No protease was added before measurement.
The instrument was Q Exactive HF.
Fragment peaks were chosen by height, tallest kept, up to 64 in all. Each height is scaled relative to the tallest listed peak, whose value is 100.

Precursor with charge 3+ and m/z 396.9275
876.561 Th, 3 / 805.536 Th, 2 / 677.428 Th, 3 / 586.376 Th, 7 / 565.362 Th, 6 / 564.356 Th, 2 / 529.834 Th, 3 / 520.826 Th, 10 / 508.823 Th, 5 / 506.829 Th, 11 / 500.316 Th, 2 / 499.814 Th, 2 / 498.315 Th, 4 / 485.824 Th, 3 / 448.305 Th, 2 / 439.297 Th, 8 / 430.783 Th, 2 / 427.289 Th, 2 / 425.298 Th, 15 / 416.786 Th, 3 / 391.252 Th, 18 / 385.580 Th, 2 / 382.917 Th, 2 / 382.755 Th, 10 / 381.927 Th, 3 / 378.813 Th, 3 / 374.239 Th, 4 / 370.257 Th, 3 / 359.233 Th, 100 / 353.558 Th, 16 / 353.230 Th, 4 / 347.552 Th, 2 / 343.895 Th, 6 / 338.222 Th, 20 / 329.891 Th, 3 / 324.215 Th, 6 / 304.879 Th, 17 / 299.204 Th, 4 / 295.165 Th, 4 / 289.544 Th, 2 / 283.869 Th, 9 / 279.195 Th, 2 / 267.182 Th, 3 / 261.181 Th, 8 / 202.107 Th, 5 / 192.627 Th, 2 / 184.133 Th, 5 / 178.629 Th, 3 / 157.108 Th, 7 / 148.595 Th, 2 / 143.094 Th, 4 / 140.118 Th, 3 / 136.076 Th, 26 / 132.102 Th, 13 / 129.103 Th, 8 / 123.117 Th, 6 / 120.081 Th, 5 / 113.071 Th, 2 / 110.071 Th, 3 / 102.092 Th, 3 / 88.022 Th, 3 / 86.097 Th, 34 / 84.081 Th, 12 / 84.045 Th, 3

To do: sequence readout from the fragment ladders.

Precursor record: m/z 396.9275 | charge 3+ | neutral mass 1187.761 Da.

Reading the y ions from the C-terminus, with water plus a proton (19.018) as the start:
y1 132.102: +113.084 = L/I
y2 295.165: +163.063 = Y
y4 564.356: +269.191 = a gap (could be L/I + R, in either order)
y5 677.428: +113.072 = L/I
y6 805.536: +128.108 = K
y7 876.561: +71.025 = A
The last y ion falls 312.21 short of MH+, which corresponds to perhaps R + R

Putting the steps together: {312.21}AKL{269.191}YL. This is not a full sequence. L = Leu or Ile.

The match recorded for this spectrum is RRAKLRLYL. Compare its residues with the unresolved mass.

312.21 Da is RR, whose residues add up to 312.202.
269.191 Da is RL, whose residues add up to 269.185.
Whole peptide: calculated 1187.761 Da, measured 1187.761.

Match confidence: almost certain
What each peak is:
- 86.10: Imm-L/I
- 136.08: Imm-Y
- 391.25: precursor-17^3
- 132.10: y1
- 84.08: Imm-K-17
- 520.83: b8-17^2
- 382.76: b6-17^2
- 439.30: b7-17^2
- 157.11: b2^2
- 295.17: y2
- 876.56: y7
- 677.43: y5
- 148.60: b2-17^2
- 564.36: y4
- 805.54: y6
- 192.63: b3^2